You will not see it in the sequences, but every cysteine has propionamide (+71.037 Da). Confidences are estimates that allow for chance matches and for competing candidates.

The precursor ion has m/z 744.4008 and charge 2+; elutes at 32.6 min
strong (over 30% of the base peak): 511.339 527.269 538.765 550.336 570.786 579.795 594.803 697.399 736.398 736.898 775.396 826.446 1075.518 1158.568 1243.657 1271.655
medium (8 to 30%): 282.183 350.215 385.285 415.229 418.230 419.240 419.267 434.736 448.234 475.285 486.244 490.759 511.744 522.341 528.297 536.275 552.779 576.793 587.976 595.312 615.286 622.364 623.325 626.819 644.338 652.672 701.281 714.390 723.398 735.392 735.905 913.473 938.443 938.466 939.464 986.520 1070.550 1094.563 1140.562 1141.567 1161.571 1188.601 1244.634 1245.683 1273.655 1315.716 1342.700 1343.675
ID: VTVLHYSGNVSSPK, confident
Modified residues: none
Calculated mass: 1486.7780 Da
Precursor mass error: +6.1 ppm
Cleavages seen: 7 of 13
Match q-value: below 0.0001
Protein match: Ankyrin-3 (ANK3, Q12955)
Order not fixed by the main ion series: V1-T2, S7-V10, P13-K14
Annotation:
418.230 y4
775.396 y8
938.466 y9
1075.518 y10
1188.601 y11
594.803 y11^2
644.338 y12^2
550.336 b5
1244.634 b12
282.183 b3-H2O
527.269 b10-NH3^2
1140.562 b11-NH3
570.786 b11-NH3^2
522.341 a5
735.392 precursor-H2O^2

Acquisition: The sample comes from Homo sapiens. The sample: material: cerebral cortex; clinical group: chronic traumatic encephalopathy; extract: sarkosyl-insoluble fraction. Protein digestion was performed with trypsin. Acquired on timsTOF Pro.